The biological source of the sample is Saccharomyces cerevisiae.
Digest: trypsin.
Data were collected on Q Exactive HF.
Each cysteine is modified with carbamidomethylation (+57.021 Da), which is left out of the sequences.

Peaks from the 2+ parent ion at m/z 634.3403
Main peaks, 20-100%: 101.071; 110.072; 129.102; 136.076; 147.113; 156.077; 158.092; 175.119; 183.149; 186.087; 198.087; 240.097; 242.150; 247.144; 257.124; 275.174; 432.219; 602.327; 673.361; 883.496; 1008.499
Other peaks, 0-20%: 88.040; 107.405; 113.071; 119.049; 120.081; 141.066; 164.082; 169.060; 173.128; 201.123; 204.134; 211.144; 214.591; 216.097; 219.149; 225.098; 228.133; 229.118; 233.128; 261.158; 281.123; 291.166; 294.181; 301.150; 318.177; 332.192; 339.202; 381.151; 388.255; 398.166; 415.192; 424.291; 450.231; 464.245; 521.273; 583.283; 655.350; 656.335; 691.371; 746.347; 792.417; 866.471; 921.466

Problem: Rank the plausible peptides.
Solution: {"NAAQPIAGLNNGK": "99%"}

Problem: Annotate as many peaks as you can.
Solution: 147.113 = y1 | 204.134 = y2 | 318.177 = y3 | 432.219 = y4 | 602.327 = y6 | 673.361 = y7 | 883.496 = y9 | 186.087 = b2 | 257.124 = b3 | 129.102 = y1-H2O | 301.150 = y3-NH3 | 415.192 = y4-NH3 | 656.335 = y7-NH3 | 866.471 = y9-NH3 | 169.060 = b2-NH3 | 240.097 = b3-NH3 | 158.092 = a2 | 242.150 = internal IAG | 339.202 = internal QPI | 101.071 = Imm-Q

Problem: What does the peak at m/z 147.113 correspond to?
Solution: m/z 147.113 is due to y1, that is, the last residue (K), charge 1+.